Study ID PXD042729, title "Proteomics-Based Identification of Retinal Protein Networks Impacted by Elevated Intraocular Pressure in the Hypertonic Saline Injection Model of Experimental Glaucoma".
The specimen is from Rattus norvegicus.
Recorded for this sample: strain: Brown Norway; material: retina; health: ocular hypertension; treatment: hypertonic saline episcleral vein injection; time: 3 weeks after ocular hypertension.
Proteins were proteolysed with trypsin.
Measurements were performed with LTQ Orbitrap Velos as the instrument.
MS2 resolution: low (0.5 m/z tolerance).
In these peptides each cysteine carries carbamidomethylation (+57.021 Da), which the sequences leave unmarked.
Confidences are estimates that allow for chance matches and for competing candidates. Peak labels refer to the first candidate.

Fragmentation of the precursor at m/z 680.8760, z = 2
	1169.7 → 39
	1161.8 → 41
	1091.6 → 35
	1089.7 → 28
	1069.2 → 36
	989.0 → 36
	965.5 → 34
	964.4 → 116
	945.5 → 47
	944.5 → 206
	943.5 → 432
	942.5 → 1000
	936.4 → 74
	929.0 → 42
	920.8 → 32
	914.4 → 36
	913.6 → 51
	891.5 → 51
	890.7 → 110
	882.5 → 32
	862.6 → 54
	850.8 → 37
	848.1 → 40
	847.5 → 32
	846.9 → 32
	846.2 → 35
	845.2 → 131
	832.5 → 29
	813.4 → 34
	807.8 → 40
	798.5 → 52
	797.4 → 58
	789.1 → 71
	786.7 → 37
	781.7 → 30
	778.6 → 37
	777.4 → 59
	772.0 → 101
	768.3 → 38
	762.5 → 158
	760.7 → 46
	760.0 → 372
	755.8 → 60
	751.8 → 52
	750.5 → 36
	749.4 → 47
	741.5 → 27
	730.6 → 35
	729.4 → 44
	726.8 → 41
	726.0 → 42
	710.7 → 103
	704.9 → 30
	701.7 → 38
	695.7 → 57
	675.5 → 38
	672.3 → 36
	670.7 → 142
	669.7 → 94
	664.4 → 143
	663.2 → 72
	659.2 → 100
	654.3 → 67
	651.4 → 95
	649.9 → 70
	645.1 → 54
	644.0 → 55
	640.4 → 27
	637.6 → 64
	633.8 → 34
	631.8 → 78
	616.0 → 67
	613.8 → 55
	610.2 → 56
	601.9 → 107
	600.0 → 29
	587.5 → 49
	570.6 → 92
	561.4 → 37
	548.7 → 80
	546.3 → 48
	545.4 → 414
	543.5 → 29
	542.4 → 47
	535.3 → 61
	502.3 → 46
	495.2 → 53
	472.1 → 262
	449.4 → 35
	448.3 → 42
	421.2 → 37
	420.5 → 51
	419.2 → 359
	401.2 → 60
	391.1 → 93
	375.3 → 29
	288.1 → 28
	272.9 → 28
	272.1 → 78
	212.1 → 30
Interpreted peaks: 288.1 [y2 +LR], 448.3 [y3 +C], 561.4 [y4 +I], 675.5 [y5 +N], 845.2 [y7 +AV], 942.5 [y8 +P], 472.1 [y8++], 1089.7 [y9 +F], 545.4 [y9++], 601.9 [y10++ +L], 272.1 [b3 +SAL], 419.2 [b4 +F], 913.6 [b9], 401.2 [b4-H2O], 391.1 [a4], 846.2 [y7 iso1], 914.4 [b9 iso1], 943.5 [y8 iso1]
Top hit: SALFPAVNICLR 0.99
Modified residues: only the fixed ones; Molecular formula: C61H101N17O16S; Calculated mass: 1359.7333 Da; Error: +3.1 ppm; Backbone bonds with an ion: 8 of 11; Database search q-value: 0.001; Taxon: Rattus norvegicus; Measured neutral mass: 1359.737 Da; Stretches of unproven order: S1-A2, A6-V7, L11-R12